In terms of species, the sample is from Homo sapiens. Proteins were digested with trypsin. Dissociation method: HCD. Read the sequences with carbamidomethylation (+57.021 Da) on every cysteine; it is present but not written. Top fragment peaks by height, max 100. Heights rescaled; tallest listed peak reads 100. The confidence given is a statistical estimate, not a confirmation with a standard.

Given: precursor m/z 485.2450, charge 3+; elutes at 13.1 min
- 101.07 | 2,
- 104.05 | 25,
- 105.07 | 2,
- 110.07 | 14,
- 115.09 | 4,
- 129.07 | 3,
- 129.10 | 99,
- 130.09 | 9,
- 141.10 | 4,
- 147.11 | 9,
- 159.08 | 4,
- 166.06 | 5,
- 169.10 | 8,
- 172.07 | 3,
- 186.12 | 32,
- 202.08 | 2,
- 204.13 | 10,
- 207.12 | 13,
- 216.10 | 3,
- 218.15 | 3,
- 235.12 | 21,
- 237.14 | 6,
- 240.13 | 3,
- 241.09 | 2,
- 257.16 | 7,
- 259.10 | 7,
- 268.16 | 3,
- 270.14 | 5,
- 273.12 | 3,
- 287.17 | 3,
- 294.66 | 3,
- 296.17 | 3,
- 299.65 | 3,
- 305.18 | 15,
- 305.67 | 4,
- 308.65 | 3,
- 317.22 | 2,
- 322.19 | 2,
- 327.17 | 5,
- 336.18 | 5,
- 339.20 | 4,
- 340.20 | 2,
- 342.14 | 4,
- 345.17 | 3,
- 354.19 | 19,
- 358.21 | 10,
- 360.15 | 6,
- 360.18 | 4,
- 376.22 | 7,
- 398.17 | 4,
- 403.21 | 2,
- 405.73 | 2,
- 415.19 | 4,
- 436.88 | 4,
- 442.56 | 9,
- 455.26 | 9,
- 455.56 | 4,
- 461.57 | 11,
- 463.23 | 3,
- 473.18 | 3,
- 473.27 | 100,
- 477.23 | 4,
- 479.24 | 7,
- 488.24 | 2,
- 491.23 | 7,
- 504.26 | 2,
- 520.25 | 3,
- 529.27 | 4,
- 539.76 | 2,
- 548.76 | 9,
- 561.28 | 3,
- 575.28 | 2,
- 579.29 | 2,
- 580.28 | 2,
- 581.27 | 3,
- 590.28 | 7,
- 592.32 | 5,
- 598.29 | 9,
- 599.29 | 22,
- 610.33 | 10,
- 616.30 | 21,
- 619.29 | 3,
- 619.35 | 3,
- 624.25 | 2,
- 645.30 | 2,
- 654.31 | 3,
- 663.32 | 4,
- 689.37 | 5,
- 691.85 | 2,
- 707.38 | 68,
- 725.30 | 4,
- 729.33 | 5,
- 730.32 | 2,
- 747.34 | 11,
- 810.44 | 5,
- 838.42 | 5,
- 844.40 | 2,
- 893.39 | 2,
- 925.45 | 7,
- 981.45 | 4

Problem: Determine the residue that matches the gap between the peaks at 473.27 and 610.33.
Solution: Delta = 137.06; match: histidine (H) (residue mass 137.06).

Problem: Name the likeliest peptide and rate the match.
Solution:
1) AGKTGNSMPHPATGK (prob. 99%)

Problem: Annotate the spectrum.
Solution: 147.11 -> y1, 204.13 -> y2, 305.18 -> y3, 376.22 -> y4, 473.27 -> y5, 237.14 -> y5++, 610.33 -> y6, 305.67 -> y6++, 707.38 -> y7, 354.19 -> y7++, 838.42 -> y8, 925.45 -> y9, 463.23 -> y9++, 520.25 -> y10++, 548.76 -> y11++, 599.29 -> y12++, 442.56 -> y13+++, 691.85 -> y14++, 461.57 -> y14+++, 129.07 -> b2, 257.16 -> b3, 358.21 -> b4, 529.27 -> b6, 616.30 -> b7, 308.65 -> b7++, 747.34 -> b8, 844.40 -> b9, 981.45 -> b10, 491.23 -> b10++, 539.76 -> b11++, 575.28 -> b12++, 654.31 -> b14++, 129.10 -> y1-H2O, 130.09 -> y1-NH3, 186.12 -> y2-H2O, 287.17 -> y3-H2O, 455.26 -> y5-H2O, 592.32 -> y6-H2O, 689.37 -> y7-H2O, 590.28 -> y12-H2O++, 240.13 -> b3-NH3, 340.20 -> b4-H2O, 598.29 -> b7-H2O, 299.65 -> b7-H2O++, 729.33 -> b8-H2O, 730.32 -> b8-NH3, 645.30 -> b14-H2O++, 101.07 -> a2, 479.24 -> parent-H2O+++, 141.10 -> int(PA-CO), 159.08 -> int(TG), 169.10 -> int(PA), 172.07 -> int(GN), 202.08 -> int(NS), 207.12 -> int(PH-CO), 235.12 -> int(PH), 241.09 -> int(GNS-H2O), 259.10 -> int(GNS), 270.14 -> int(PAT), 273.12 -> int(TGN), 327.17 -> int(PATG), 360.15 -> int(TGNS), 403.21 -> int(PHPA), 504.26 -> int(PHPAT), 561.28 -> int(PHPATG), 104.05 -> immonium M, 110.07 -> immonium H